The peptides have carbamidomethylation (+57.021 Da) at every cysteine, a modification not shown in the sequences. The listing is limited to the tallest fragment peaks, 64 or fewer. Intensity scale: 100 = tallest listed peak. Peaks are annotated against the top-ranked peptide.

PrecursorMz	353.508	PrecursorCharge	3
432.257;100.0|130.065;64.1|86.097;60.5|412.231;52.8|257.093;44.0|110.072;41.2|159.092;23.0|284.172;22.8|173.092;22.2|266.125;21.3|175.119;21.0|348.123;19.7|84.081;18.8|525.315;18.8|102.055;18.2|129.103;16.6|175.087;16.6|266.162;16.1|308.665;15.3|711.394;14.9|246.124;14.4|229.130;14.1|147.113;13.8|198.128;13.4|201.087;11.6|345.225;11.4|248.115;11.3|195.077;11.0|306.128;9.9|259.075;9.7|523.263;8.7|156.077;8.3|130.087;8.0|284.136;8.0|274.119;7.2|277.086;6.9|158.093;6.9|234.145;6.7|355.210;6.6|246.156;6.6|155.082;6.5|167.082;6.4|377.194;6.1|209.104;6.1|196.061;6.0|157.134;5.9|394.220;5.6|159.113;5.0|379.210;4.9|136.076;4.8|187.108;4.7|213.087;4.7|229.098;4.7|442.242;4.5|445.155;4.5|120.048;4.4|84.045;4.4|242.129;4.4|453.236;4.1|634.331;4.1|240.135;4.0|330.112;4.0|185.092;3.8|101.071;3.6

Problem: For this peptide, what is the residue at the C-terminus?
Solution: Lysine, K.

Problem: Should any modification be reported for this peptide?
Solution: Yes, namely oxidation on M3.

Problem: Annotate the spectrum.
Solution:
m/z 147.11: y1 +K
m/z 284.17: y2 +H
m/z 355.21: y3 +A
m/z 412.23: y4 +G
m/z 525.32: y5 +L
m/z 711.39: y6 +W
m/z 201.09: b2 +AE
m/z 348.12: b3 +M(+15.99)
m/z 129.10: y1-H2O
m/z 130.09: y1-NH3
m/z 266.16: y2-H2O
m/z 394.22: y4-H2O
m/z 330.11: b3-H2O
m/z 173.09: a2
m/z 266.13: internal-GAH
m/z 379.21: internal-LGAH
m/z 84.05: imm E-H2O
m/z 84.08: imm K-NH3
m/z 86.10: imm L/I
m/z 102.06: imm E
m/z 110.07: imm H
m/z 159.09: imm W

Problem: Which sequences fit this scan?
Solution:
1) AEM(+15.99)WLGAHK (confident)

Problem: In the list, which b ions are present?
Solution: b2 and b3.

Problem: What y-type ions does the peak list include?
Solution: y1, y2, y3, y4, y5 and y6.

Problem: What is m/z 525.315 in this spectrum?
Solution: The identity of the m/z 525.315 peak is y5: the last 5 residues (LGAHK), charge 1+.